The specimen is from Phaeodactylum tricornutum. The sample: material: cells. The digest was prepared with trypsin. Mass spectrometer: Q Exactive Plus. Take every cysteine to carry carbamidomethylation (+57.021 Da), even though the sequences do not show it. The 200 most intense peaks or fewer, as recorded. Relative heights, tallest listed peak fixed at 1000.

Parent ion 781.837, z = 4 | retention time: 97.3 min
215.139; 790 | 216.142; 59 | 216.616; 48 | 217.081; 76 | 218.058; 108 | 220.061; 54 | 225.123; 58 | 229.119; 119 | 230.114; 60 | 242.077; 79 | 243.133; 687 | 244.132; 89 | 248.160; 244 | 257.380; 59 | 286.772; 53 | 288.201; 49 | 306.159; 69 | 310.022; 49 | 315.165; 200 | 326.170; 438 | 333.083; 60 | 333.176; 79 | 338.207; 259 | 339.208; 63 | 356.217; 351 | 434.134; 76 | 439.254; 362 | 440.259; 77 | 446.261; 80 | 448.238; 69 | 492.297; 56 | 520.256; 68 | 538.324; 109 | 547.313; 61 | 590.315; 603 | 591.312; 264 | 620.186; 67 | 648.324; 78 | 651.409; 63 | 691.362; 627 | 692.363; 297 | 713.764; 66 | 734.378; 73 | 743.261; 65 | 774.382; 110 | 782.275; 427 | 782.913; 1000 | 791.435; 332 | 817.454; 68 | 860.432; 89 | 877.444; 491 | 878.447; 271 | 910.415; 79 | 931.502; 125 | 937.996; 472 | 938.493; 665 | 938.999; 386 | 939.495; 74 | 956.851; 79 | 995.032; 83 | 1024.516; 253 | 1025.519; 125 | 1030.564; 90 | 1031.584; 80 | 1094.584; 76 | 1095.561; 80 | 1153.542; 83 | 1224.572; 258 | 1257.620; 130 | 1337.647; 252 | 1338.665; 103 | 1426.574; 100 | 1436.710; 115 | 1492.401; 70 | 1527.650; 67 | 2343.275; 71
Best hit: GCDTADCNDDAVHALDEAVAFWTGSLEGK [90%]
Formula: C130H194N36O50S2
Explained intensity: 26%
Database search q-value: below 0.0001
Protein match: Iron starvation induced protein (ISIP2A, B7FYL2)
Taxon: Phaeodactylum tricornutum
Precursor neutral mass: 3123.319 Da
Explained peaks:
333.176: y3 +EGK
446.261: y4 +L
590.315: y6 +GS
691.362: y7 +T
877.444: y8 +W
1024.516: y9 +F
1095.561: y10 +A
218.058: b2 +GC
333.083: b3 +D
434.134: b4 +T
620.186: b6 +AD
315.165: y3-H2O
860.432: y8-NH3
743.261: b14-NH3^2
956.851: b18-H2O^2
692.363: y7+i
878.447: y8+i
1025.519: y9+i